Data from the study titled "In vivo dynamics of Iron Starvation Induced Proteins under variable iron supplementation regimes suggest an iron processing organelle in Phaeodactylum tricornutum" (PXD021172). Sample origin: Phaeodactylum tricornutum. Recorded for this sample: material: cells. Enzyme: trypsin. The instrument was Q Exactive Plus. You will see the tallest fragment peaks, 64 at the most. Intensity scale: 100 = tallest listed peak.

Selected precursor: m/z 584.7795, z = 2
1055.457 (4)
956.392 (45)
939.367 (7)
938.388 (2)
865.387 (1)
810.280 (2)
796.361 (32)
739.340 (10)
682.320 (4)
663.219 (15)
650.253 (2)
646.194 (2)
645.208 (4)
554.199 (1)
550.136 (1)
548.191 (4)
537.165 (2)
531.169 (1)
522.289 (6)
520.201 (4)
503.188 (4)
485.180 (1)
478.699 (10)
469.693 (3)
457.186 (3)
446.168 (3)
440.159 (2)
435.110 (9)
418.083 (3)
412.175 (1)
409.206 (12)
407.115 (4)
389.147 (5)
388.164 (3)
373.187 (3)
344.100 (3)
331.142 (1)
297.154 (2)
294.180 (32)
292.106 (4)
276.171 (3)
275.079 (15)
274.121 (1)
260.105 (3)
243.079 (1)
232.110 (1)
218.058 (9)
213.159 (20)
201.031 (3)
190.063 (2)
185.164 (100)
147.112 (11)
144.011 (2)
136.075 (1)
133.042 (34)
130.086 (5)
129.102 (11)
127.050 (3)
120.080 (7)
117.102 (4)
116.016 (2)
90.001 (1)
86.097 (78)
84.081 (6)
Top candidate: LVC(cam)GGC(cam)LDFK (confidence 99%)
Theoretical neutral mass: 1167.5417 Da; Precursor error: +2.4 ppm; Share of listed intensity explained: 85%; Bonds covered: 9 of 9; Species: Phaeodactylum tricornutum; Measured neutral mass: 1167.544 Da; Order not fixed by the main ion series: none
Peak identities:
147.112 y1
294.180 y2
409.206 y3
522.289 y4
682.320 y5
739.340 y6
796.361 y7
956.392 y8
478.699 y8++
1055.457 y9
213.159 b2
373.187 b3
129.102 y1-H2O
130.086 y1-NH3
276.171 y2-H2O
938.388 y8-H2O
939.367 y8-NH3
469.693 y8-H2O++
185.164 a2
190.063 internal C(cam)G-CO
218.058 internal C(cam)G
232.110 internal VC(cam)-CO
260.105 internal VC(cam)
274.121 internal C(cam)L
275.079 internal C(cam)GG
331.142 internal GC(cam)L
388.164 internal GGC(cam)L
389.147 internal C(cam)LD
435.110 internal C(cam)GGC(cam)
446.168 internal GC(cam)LD
84.081 immonium K-NH3
86.097 immonium L/I
120.080 immonium F
133.042 immonium C(cam)